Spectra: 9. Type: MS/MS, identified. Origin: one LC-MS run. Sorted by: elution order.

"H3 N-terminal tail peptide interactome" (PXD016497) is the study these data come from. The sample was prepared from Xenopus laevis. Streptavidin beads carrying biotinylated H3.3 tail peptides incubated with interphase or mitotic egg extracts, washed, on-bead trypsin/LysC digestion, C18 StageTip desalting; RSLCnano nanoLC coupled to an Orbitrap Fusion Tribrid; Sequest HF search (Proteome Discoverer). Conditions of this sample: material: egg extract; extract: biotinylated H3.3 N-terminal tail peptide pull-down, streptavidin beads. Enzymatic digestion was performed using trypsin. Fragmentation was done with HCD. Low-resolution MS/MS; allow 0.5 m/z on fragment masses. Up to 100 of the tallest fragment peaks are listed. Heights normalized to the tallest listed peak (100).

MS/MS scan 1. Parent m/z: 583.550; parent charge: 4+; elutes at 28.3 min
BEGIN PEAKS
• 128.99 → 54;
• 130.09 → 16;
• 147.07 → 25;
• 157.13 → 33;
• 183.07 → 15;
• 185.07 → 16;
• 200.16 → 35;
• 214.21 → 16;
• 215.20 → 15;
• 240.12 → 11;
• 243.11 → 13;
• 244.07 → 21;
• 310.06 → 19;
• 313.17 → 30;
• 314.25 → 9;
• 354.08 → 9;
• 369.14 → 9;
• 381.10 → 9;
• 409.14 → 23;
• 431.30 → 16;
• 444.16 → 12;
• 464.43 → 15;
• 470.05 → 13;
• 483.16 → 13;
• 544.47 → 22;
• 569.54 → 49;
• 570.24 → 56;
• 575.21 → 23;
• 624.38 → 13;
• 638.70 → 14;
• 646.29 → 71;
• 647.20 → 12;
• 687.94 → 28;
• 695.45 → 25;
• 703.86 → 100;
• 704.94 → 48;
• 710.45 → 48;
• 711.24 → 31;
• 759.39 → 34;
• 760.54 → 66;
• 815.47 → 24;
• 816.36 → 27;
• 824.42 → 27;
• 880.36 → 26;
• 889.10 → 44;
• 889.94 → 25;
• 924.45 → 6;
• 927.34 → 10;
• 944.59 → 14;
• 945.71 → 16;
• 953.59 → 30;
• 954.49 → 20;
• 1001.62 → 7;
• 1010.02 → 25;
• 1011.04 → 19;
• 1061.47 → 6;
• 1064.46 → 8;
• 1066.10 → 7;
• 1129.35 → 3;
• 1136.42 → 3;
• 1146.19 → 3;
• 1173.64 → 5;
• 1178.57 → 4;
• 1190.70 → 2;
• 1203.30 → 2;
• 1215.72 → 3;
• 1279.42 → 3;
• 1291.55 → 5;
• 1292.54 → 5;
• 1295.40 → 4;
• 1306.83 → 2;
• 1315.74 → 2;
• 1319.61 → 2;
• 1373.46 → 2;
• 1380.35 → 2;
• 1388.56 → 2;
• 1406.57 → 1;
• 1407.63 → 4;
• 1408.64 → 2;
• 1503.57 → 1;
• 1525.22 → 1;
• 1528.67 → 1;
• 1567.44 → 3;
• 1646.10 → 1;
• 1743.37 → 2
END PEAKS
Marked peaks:
mz,ion
147.07,y1 +K
1061.47,y9
1190.70,y10 +E
1291.55,y11 +T
646.29,y11^2
431.30,y11^3
1406.57,y12 +D
703.86,y12^2
760.54,y13^2 +L
824.42,y14^2 +Q
889.10,y15^2 +E
953.59,y16^2 +E
1010.02,y17^2 +L
185.07,b2 +IA
313.17,b3 +Q
638.70,b16^3
128.99,y1-H2O
1173.64,y10-NH3
944.59,y16-H2O^2
409.14,b4-NH3
157.13,a2
1292.54,y11 M+1
Assignment: IAQLEEQLDTETKERQNASK (almost certain)
Theoretical neutral mass: 2330.1714 Da; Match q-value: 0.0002; Precursor neutral mass: 2330.171 Da

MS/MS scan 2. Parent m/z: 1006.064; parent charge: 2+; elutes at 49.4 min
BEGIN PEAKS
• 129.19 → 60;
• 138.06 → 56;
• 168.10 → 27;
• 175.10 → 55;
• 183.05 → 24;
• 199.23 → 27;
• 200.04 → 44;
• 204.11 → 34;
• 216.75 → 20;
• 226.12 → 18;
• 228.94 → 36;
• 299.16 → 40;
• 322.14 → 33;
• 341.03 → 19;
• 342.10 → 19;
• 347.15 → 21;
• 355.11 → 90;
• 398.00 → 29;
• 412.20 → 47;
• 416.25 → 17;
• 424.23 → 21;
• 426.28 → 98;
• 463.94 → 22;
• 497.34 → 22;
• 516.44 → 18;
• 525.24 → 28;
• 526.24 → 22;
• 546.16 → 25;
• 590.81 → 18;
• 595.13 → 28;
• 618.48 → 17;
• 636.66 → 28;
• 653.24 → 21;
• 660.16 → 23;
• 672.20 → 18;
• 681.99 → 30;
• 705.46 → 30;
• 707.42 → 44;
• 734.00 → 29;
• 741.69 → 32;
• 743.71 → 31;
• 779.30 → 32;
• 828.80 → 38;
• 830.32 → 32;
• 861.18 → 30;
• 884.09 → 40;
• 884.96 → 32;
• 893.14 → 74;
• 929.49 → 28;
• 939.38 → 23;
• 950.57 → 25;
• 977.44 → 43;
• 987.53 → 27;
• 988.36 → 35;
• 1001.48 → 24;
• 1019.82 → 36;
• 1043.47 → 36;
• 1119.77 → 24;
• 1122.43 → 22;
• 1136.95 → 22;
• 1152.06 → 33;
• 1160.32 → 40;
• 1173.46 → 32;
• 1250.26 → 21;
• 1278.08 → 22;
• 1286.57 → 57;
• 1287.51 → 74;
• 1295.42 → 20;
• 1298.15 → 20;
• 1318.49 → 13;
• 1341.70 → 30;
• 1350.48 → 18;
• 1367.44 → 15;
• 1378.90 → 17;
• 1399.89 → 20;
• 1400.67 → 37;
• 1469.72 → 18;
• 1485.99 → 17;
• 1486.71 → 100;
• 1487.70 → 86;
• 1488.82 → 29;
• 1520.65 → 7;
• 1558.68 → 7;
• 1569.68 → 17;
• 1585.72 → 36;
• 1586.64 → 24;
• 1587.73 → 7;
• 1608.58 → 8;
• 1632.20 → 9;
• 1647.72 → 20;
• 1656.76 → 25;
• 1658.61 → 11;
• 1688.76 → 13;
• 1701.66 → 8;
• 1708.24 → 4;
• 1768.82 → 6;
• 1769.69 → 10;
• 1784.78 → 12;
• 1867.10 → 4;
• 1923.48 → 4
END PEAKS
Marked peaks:
mz,ion
347.15,y3 +AEK
830.32,y7
929.49,y8 +V
1043.47,y9 +N
1286.57,y11 +NE
1486.71,y13 +SL
743.71,y13^2
1585.72,y14 +V
1656.76,y15 +A
828.80,y15^2
1784.78,y16 +Q
893.14,y16^2
355.11,b3 +IIQ
426.28,b4 +A
525.24,b5 +V
1469.72,y13-NH3
595.13,b6-NH3
707.42,b7-H2O
199.23,a2
497.34,a5
1487.70,y13 M+1
1586.64,y14 M+1
Assignment: IIQAVSLNENVQLNKAEK (almost certain)
Theoretical neutral mass: 2010.1110 Da; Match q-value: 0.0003; Precursor neutral mass: 2010.113 Da

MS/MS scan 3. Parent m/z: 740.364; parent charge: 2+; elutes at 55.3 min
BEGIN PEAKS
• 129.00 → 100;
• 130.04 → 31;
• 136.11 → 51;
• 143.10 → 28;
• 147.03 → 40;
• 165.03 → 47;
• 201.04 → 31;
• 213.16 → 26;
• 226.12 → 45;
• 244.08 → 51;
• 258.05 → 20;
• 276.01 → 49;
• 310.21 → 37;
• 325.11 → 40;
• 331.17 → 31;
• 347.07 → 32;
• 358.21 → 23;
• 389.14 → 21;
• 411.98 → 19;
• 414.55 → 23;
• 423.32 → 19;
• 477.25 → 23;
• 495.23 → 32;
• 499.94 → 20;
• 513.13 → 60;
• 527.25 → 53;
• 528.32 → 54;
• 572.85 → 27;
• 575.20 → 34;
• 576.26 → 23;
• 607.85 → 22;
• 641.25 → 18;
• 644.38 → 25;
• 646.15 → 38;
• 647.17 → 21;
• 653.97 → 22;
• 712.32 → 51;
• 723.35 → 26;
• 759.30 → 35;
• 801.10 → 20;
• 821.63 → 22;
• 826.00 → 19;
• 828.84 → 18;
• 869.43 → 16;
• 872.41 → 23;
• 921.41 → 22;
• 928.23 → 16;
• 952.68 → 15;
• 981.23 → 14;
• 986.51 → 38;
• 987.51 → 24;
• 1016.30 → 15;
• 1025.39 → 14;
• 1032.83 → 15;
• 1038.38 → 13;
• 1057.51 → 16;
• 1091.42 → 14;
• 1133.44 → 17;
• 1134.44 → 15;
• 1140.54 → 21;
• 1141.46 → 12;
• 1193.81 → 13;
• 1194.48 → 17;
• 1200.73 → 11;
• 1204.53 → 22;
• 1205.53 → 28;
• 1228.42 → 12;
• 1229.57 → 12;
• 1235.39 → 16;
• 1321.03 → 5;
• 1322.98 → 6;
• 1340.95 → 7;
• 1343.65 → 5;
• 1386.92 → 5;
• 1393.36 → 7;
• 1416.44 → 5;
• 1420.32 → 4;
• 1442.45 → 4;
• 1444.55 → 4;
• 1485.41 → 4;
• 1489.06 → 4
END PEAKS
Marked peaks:
mz,ion
147.03,y1 +K
389.14,y3 +LE
575.20,y5 +GE
646.15,y6 +A
759.30,y7 +L
872.41,y8 +I
986.51,y9 +N
1133.44,y10 +M[Oxidation]
1204.53,y11 +A
347.07,b3 +M[Oxidation]QA
1091.42,b10
129.00,y1-H2O
258.05,b2-H2O or y2-H2O
276.01,b2 or y2
647.17,y6 M+1
987.51,y9 M+1
Assignment: M[Oxidation]QAM[Oxidation]NILAGELEK (almost certain)
Theoretical neutral mass: 1478.7109 Da; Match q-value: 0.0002; Precursor neutral mass: 1478.713 Da

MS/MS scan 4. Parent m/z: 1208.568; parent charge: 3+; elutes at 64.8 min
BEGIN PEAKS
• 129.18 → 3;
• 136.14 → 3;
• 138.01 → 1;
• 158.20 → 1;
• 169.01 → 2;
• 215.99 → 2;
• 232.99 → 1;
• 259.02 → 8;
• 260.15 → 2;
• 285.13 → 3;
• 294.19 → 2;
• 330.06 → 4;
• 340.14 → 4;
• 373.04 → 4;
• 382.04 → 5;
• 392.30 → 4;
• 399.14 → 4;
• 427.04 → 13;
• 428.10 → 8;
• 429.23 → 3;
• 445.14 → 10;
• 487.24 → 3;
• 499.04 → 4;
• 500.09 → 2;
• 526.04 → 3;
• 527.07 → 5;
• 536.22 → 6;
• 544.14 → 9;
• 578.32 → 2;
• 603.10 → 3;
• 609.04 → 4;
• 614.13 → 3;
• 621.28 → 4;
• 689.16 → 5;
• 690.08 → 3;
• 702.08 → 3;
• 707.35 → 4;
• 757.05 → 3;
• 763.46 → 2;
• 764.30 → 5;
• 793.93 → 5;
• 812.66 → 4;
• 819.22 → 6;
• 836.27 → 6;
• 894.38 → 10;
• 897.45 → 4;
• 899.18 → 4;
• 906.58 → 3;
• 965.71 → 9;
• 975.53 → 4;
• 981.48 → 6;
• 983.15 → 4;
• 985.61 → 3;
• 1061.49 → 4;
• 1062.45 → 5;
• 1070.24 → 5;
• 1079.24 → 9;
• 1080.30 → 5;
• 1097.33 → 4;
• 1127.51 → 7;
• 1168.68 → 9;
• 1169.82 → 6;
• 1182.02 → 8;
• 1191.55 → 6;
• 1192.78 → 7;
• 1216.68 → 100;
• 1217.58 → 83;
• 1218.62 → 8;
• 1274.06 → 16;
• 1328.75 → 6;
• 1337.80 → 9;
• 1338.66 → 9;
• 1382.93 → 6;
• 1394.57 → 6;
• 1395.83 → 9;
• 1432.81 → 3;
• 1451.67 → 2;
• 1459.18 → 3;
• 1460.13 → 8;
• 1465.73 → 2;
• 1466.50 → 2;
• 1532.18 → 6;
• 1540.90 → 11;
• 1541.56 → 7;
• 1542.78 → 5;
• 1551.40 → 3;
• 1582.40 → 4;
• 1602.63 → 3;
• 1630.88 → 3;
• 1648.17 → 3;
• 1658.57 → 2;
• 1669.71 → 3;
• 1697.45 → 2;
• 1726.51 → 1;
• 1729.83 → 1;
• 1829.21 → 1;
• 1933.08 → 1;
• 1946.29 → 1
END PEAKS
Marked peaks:
mz,ion
294.19,y2 +FK
536.22,y4 +NK
763.46,y7 +GLG
894.38,y8 +M
981.48,y9 +S
965.71,y17^2
1216.68,y22^2
1337.80,y24^2 +EI
1394.57,y25^2 +N
1459.18,y26^2 +E
1540.90,y27^2 +Y
259.02,b3 +SGN
330.06,b4 +A
445.14,b5 +D
544.14,b6 +V
707.35,b7 +Y
836.27,b8 +E
1079.24,b10 +NE
427.04,b5-H2O
527.07,b6-NH3
819.22,b8-NH3
136.14,imm. Y
1080.30,b10 M+1
Assignment: SGNADVYENEIPGGQYTNLHFQAHSMGLGNKFK (almost certain)
Theoretical neutral mass: 3622.6899 Da; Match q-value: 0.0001; Precursor neutral mass: 3622.682 Da

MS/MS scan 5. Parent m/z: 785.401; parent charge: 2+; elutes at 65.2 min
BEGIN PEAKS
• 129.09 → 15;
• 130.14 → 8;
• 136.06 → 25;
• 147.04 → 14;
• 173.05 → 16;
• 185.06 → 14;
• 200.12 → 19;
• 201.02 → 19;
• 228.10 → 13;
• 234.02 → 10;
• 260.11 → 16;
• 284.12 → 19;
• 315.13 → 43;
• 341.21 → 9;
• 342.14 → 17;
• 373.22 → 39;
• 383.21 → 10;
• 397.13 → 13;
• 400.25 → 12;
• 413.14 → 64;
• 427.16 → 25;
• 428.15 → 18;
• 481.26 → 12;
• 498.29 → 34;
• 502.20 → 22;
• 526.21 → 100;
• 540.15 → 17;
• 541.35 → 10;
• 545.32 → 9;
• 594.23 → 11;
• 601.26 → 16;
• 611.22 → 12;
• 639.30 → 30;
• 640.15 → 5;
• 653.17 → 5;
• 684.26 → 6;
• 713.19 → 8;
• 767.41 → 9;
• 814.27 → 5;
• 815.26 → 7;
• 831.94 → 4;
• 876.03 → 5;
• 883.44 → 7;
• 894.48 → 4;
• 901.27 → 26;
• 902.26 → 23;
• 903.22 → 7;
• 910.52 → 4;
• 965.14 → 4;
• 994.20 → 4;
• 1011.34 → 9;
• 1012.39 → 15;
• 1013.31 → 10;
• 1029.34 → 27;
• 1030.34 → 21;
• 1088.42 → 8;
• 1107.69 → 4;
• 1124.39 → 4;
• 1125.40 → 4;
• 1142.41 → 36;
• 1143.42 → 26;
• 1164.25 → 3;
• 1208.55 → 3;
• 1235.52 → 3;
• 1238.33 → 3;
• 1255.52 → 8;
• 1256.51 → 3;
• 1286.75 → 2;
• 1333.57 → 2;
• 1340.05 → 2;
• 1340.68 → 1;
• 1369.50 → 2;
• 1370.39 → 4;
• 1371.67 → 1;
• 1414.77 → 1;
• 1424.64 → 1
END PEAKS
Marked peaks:
mz,ion
147.04,y1 +K
234.02,y2 +S
397.13,y3 +Y
713.19,y6 +NMA
814.27,y7 +T
901.27,y8 +S
1029.34,y9 +Q
1142.41,y10 +L
1255.52,y11 +I
1369.50,y12 +N
201.02,b2 +SL
315.13,b3 +N
428.15,b4 +I
129.09,y1-H2O
883.44,y8-H2O
1011.34,y9-H2O
1012.39,y9-NH3
1124.39,y10-H2O
1125.40,y10-NH3
173.05,a2
400.25,a4
136.06,imm. Y
1013.31,y9-NH3 M+1
1030.34,y9 M+1
1143.42,y10 M+1
1256.51,y11 M+1
Assignment: SLNILQSTNMAYSK (almost certain)
Theoretical neutral mass: 1568.7868 Da; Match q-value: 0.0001; Precursor neutral mass: 1568.787 Da

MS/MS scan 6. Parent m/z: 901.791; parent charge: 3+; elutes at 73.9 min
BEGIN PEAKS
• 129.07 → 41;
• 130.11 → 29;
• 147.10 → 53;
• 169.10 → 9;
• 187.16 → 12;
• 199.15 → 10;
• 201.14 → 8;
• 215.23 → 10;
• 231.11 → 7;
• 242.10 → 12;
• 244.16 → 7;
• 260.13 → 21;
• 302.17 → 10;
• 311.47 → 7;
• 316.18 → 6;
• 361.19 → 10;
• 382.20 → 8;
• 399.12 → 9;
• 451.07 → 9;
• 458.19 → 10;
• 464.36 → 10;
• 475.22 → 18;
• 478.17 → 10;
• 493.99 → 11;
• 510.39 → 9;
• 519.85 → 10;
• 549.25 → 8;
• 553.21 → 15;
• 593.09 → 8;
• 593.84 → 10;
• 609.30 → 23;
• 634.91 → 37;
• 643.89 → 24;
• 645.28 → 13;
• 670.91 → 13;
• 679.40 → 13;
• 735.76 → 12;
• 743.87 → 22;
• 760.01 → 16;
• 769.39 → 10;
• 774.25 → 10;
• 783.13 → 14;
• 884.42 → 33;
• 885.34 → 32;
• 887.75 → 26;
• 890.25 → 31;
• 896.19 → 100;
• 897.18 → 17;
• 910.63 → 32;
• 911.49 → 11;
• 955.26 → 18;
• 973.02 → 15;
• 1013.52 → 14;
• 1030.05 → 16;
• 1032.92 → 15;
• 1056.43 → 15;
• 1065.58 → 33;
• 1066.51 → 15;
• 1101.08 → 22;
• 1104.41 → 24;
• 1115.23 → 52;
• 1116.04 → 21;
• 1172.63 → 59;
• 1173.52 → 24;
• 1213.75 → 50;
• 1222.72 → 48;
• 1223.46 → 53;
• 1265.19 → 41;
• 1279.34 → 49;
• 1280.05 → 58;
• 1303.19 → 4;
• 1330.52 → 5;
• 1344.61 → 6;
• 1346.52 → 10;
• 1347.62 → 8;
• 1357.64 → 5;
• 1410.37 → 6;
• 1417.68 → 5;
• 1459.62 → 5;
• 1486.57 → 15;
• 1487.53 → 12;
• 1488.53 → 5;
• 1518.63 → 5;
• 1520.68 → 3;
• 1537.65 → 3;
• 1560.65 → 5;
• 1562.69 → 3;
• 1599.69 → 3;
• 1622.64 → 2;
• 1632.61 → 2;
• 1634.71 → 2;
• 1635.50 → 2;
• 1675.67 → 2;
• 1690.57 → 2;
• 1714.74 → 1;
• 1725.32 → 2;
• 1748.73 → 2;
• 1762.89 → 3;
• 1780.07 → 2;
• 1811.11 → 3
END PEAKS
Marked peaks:
mz,ion
147.10,y1 +K
260.13,y2 +L
361.19,y3 +T
475.22,y4 +N
1104.41,y9
609.30,y10^2 +I
1346.52,y11 +E
1417.68,y12 +A
1518.63,y13 +T
760.01,y13^2
1748.73,y15 +TE
910.63,y16^2 +A
1032.92,y18^2 +ED
242.10,b2 +LQ
769.39,b6
884.42,b7 +D
478.17,b8^2 +A
1056.43,b9 +T
643.89,b11^2 +ET
1357.64,b12 +A
679.40,b12^2
1486.57,b13 +E
1599.69,b14 +I
1065.58,b18^2
1115.23,b19^2 +V
1222.72,b21^2 +NT
1279.34,b22^2 +L
129.07,y1-H2O
458.19,y4-NH3
510.39,b4-NH3
634.91,b11-H2O^2
1213.75,b21-H2O^2
743.87,b13^2 or b19^3
896.19,prec-H2O^3
1347.62,y11 M+1
1487.53,b13 M+1
Assignment: LQRELEDATETAEIMNREVNTLK (almost certain)
Theoretical neutral mass: 2702.3545 Da; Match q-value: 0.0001; Precursor neutral mass: 2702.351 Da

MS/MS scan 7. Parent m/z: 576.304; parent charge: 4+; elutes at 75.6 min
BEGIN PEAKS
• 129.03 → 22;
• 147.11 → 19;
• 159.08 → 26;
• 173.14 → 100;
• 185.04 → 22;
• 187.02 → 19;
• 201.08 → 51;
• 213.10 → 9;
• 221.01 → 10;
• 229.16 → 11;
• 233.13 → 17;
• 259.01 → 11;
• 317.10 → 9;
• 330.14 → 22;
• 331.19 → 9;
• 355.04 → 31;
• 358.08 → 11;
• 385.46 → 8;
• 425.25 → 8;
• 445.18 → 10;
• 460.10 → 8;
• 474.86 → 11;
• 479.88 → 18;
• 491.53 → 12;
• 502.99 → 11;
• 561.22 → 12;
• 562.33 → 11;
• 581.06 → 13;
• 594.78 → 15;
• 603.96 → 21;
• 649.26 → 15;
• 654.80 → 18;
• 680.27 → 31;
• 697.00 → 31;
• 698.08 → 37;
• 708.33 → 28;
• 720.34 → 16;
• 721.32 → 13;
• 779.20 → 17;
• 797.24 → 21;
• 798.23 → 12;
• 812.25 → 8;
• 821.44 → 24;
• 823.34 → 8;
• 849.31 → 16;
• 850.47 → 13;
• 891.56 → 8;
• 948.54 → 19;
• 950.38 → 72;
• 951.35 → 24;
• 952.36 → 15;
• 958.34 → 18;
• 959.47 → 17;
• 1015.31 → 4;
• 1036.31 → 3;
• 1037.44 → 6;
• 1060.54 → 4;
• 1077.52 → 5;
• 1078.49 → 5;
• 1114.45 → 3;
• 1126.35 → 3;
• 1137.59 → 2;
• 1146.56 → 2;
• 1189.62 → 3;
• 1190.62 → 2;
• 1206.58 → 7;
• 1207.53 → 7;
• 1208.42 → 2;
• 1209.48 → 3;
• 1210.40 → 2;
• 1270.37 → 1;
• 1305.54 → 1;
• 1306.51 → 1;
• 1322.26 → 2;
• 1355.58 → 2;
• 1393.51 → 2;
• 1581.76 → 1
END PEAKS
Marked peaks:
mz,ion
147.11,y1 +K
317.10,y3 +GL
159.08,y3^2
445.18,y4 +K
649.26,y6 +GF
720.34,y7 +A
849.31,y8 +E
425.25,y8^2
948.54,y9 +V
474.86,y9^2
1077.52,y10 +E
1206.58,y11 +E
603.96,y11^2
1305.54,y12 +V
697.00,y13^2 +S
698.08,b7
797.24,b8 +V
129.03,y1-H2O
1060.54,y10-NH3
1189.62,y11-NH3
594.78,y11-H2O^2
581.06,b6-H2O
680.27,b7-H2O
779.20,b8-H2O
1207.53,b12-H2O
798.23,b8 M+1
1190.62,y11-NH3 M+1
1208.42,b12-H2O M+1
1306.51,y12 M+1
Assignment: ESTHSGVVLSVEEVEAGFKGLK (almost certain)
Theoretical neutral mass: 2301.1852 Da; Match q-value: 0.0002; Precursor neutral mass: 2301.187 Da

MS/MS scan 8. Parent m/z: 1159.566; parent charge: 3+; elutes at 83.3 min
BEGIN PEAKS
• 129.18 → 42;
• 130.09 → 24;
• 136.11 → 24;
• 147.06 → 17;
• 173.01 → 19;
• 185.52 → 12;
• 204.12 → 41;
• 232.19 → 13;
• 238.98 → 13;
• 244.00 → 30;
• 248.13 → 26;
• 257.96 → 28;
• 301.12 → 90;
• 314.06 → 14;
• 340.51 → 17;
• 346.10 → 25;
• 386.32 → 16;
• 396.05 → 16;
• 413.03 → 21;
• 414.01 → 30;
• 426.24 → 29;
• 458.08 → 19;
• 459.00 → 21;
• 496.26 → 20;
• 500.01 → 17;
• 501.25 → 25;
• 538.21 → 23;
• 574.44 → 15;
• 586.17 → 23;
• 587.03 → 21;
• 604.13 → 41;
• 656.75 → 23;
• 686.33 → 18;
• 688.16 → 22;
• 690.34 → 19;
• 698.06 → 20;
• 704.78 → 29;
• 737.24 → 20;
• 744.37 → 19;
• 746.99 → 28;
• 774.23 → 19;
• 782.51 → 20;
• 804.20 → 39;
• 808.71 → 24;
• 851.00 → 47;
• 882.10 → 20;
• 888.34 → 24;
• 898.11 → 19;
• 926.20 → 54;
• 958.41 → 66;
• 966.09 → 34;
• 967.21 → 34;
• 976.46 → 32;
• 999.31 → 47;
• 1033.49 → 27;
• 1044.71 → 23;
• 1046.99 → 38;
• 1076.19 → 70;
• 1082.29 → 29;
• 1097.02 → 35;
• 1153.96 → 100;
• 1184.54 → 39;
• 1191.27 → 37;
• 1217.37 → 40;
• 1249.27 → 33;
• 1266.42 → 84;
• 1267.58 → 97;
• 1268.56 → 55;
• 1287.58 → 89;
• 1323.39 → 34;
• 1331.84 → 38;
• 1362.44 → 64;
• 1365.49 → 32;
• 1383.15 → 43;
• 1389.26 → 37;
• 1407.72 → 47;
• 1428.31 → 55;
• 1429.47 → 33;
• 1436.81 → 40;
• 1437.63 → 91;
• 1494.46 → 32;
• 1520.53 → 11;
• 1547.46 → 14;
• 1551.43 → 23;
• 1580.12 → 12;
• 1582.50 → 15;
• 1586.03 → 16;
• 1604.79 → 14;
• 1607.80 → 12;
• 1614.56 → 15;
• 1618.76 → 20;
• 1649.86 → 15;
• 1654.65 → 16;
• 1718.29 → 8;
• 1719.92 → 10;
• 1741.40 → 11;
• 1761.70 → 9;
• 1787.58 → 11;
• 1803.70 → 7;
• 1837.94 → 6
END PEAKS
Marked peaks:
mz,ion
147.06,y1 +K
204.12,y2 +G
301.12,y3 +P
737.24,y7
1266.42,y12
1365.49,y13 +V
1719.92,y16 +LIK
1046.99,y20^2
698.06,y20^3
1267.58,y24^2
1331.84,y25^2 +Q
888.34,y25^3
926.20,y26^3 +N
1437.63,y27^2 +P
958.41,y27^3
604.13,b5
129.18,y1-H2O
257.96,b2-H2O
346.10,b3-NH3
458.08,b4-H2O
586.17,b5-H2O
1097.02,b20-H2O^2
248.13,a2
136.11,imm. Y
Assignment: QFSLQPNQANQEESGVLIKVPDTTDYSADPGK (almost certain)
Theoretical neutral mass: 3475.6743 Da; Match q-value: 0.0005; Precursor neutral mass: 3475.676 Da

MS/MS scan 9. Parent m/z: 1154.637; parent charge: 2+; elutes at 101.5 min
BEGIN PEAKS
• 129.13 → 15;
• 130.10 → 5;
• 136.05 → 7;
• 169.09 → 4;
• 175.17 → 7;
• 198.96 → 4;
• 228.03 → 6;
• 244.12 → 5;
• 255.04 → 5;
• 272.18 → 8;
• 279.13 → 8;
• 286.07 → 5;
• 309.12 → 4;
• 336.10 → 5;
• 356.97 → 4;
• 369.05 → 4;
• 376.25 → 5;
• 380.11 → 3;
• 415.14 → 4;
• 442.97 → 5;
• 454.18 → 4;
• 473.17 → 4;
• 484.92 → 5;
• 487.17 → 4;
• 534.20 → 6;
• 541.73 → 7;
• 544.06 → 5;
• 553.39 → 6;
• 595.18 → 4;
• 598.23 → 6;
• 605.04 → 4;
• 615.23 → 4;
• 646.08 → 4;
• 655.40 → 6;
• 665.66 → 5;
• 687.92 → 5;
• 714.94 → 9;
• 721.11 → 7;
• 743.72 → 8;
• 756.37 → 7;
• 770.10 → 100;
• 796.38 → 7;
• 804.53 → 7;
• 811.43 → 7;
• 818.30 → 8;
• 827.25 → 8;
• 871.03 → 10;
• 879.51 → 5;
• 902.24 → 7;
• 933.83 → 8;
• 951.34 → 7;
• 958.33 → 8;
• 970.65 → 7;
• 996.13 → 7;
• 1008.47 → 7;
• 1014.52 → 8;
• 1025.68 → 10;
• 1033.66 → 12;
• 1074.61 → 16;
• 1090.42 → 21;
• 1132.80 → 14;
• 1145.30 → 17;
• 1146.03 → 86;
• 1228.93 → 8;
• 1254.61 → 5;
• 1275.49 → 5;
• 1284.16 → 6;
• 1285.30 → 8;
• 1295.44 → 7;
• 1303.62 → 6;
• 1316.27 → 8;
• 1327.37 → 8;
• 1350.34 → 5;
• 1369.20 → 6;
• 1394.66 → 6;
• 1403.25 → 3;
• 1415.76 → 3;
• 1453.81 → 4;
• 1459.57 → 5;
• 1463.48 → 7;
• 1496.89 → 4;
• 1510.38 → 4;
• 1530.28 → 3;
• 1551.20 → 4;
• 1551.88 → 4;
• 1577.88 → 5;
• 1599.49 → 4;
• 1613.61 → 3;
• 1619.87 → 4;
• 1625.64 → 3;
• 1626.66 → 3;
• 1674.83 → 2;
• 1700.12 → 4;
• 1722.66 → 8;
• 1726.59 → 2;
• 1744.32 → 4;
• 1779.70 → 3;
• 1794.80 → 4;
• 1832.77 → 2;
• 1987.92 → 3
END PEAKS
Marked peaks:
mz,ion
175.17,y1 +R
272.18,y2 +P
598.23,y5 +VLN
796.38,y7 +PT
1008.47,y9 +VL
871.03,y16^2
1033.66,y19^2 +PVE
1090.42,y20^2 +L
655.40,b6
827.25,b8 +DG
255.04,y2-NH3
369.05,y3-NH3
770.10,y14^2 or b7
1146.03,prec-H2O^2
Assignment: ELPVESDGAVRFVLPTVLNPR (highly likely)
Theoretical neutral mass: 2307.2587 Da; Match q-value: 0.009; Precursor neutral mass: 2307.259 Da